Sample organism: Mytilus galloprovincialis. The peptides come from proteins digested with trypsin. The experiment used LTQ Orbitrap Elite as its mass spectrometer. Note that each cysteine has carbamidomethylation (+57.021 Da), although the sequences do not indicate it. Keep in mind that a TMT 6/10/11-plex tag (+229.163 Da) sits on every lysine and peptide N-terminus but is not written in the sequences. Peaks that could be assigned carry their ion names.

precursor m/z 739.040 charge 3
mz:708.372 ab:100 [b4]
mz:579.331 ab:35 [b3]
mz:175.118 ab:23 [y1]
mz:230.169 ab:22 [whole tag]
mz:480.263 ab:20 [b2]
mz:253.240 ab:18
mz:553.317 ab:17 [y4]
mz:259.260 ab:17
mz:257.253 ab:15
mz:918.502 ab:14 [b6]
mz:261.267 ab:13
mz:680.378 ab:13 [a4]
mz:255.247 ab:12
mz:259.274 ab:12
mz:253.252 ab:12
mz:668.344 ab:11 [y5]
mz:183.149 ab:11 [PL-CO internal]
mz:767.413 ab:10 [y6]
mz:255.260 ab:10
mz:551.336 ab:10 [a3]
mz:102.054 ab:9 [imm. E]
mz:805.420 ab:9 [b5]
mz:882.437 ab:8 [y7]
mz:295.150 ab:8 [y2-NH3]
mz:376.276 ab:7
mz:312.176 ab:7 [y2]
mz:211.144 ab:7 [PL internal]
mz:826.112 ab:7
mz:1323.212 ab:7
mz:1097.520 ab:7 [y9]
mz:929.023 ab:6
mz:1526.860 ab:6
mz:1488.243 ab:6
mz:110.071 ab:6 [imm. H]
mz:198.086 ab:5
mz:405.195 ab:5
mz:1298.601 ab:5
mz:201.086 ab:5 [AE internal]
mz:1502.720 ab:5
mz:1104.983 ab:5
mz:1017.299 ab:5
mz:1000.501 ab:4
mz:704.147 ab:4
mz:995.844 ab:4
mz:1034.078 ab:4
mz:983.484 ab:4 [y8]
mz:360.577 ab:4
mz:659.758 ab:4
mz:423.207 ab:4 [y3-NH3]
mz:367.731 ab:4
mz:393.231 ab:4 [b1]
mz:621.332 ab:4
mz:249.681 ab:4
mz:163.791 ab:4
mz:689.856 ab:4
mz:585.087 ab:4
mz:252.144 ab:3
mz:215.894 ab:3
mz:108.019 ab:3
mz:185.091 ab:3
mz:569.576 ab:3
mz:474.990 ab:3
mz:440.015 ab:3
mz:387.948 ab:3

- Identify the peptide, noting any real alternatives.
  YSVEPLAENTDVDIQHR [99%]

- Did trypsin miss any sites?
  No.

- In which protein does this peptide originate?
  Trifunctional enzyme subunit alpha, mitochondrial (MGAL_10B033388, A0A8B6CMG1), residues 660 to 676.

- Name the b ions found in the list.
  b1, b2, b3, b4, b5 and b6.